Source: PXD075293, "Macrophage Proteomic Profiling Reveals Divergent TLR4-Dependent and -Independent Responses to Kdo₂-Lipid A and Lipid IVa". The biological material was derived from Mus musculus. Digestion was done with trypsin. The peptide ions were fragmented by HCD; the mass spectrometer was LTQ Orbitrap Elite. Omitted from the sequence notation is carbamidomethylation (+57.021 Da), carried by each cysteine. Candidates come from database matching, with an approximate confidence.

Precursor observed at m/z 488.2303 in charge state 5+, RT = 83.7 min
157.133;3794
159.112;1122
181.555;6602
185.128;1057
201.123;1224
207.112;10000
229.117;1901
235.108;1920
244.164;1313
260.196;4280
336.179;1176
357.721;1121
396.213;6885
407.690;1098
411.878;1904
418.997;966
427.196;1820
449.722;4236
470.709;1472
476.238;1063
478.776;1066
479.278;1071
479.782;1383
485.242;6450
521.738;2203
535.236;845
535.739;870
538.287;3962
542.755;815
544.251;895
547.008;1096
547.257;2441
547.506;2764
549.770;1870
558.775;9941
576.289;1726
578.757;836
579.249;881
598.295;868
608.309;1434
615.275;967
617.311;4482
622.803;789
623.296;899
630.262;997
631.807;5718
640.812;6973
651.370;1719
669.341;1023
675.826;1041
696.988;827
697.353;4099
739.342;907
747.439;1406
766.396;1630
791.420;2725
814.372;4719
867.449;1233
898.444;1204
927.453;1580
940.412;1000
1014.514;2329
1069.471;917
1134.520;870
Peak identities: 598.30 -> y5, 898.44 -> y8, 449.72 -> y8(2+), 485.24 -> y9(2+), 558.78 -> y10(2+), 675.83 -> y12(2+), 235.11 -> b2, 544.25 -> b9(2+), 476.24 -> y9-H2O(2+), 549.77 -> y10-H2O(2+), 1069.47 -> b9-H2O, 535.24 -> b9-H2O(2+), 578.76 -> b10-H2O(2+), 579.25 -> b10-NH3(2+), 207.11 -> a2, 739.34 -> int(PLHFDE), 535.74 -> b9-H2O(2+) isotope
Best match: SFPLHFDENSFFAGDKNEAHK - very likely
Elemental formula: C111H153N29O34; Calculated mass: 2436.1135 Da; Precursor mass error: +0.7 ppm; Organism: Mus musculus